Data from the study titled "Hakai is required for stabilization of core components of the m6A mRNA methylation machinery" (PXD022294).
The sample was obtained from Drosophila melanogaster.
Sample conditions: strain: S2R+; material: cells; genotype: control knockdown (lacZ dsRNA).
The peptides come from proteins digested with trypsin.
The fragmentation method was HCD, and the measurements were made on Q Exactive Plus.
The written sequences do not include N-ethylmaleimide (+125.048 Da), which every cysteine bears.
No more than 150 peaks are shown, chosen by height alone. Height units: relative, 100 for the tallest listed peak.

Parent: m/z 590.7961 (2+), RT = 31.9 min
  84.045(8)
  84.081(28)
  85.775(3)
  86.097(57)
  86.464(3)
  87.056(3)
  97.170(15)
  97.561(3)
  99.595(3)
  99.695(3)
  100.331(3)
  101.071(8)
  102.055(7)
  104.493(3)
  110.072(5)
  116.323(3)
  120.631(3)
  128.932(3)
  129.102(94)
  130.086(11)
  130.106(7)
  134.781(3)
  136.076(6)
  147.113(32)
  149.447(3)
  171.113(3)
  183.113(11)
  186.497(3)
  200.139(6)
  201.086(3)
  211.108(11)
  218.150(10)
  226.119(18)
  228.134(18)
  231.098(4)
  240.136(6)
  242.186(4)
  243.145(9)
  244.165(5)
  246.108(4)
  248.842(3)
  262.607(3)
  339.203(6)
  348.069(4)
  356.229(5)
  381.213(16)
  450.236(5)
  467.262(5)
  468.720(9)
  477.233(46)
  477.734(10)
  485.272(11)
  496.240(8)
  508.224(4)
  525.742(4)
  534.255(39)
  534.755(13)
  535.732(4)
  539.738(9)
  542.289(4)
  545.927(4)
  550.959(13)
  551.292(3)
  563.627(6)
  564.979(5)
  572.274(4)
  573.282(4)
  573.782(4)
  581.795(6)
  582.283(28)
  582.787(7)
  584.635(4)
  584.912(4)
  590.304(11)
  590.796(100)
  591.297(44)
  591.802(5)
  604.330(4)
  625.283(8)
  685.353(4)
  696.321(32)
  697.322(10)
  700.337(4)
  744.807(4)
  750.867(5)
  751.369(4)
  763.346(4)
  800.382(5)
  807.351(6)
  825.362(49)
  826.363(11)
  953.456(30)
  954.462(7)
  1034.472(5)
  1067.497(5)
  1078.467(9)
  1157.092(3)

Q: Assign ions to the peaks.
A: y1 at 147.11, y2 at 218.15, y3 at 381.21, y4 at 496.24, y5 at 625.28, y6 at 696.32, y7 at 825.36, y8 at 953.46, y8(2+) at 477.23, y9 at 1067.50, y9(2+) at 534.26, b2 at 228.13, b3 at 356.23, b4 at 485.27, b6 at 685.35, b7 at 800.38, b9 at 1034.47, y1-18 at 129.10, y1-17 at 130.09, y7-18 at 807.35, y8-17(2+) at 468.72, y9-17(2+) at 525.74, b2-17 at 211.11, b3-17 at 339.20, b4-18 at 467.26, a2 at 200.14, parent-18(2+) at 581.80, parent-17(2+) at 582.28, parent(2+) at 590.80, int. EA at 201.09, int. NK at 243.15, Imm-E-18 at 84.05, Imm-K-17 at 84.08, Imm-L/I at 86.10, Imm-N at 87.06, Imm-E at 102.06, Imm-Y at 136.08, y1-18+i at 130.11, y8(2+)+i at 477.73, y9(2+)+i at 534.76, parent-17(2+)+i at 582.79, parent(2+)+i at 591.30, parent(2+)+2i at 591.80, y6+i at 697.32, y7+i at 826.36, y8+i at 954.46

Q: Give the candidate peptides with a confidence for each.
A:
- LNKEAEDYAK 0.99

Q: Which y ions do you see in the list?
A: y1, y2, y3, y4, y5, y6, y7, y8 and y9.

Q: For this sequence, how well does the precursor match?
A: Against the calculated m/z of 590.7959, the error is +0.4 ppm.

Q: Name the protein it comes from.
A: DNA repair protein RAD50 (rad50, Q9W252), residues 964 to 973 (shared; other genes: 1).

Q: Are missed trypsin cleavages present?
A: Cleavage did not occur after K3; the total is 1.